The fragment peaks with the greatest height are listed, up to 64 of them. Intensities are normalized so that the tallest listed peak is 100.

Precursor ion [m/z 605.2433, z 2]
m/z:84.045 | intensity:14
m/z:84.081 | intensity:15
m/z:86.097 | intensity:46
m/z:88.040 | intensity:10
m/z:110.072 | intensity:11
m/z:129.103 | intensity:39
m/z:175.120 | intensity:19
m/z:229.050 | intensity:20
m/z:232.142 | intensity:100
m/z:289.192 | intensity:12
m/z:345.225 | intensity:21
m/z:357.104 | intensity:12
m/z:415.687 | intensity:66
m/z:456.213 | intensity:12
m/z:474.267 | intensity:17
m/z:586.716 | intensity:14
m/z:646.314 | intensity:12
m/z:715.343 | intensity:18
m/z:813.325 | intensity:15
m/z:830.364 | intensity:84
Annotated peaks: 84.045 is a(1); 86.097 is Imm-L/I; 88.040 is Imm-D; 175.120 is y(1); 232.142 is y(2); 345.225 is y(3); 415.687 is y(8)-H3PO4(2+); 474.267 is y(4); 646.314 is y(6); 715.343 is y(7)-H3PO4; 813.325 is y(7); 830.364 is y(8)-H3PO4
Plausible peptides:
1. (pyro)-QAVDS(ph)GDEIGR, 99%
Modifications: cyclisation to pyroglutamate on the N-terminus and phosphorylation on S5
Formula: C45H73N14O23P
Calculated mass: 1208.4711 Da
Mass error: +0.8 ppm
Share of listed intensity explained: 76%
Backbone bonds with an ion: 6 of 10
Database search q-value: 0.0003
Source protein: Reticulon-like protein (ret-1, G5EDI2)
Position in protein: 2854-2864
Protein's organism: Caenorhabditis elegans
Observed mass: 1208.472 Da

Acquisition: Taxon: Caenorhabditis elegans. Experimental condition: material: whole animals, neuronal proteins labelled by TurboID; genotype: pan-neuronal pkc-1(A160E) gain of function; pan-neuronal TurboID; time: young adult; extract: streptavidin-enriched proteins, phosphopeptides. Proteins were proteolysed with trypsin. Instrument = Q Exactive HF; fragmentation = HCD.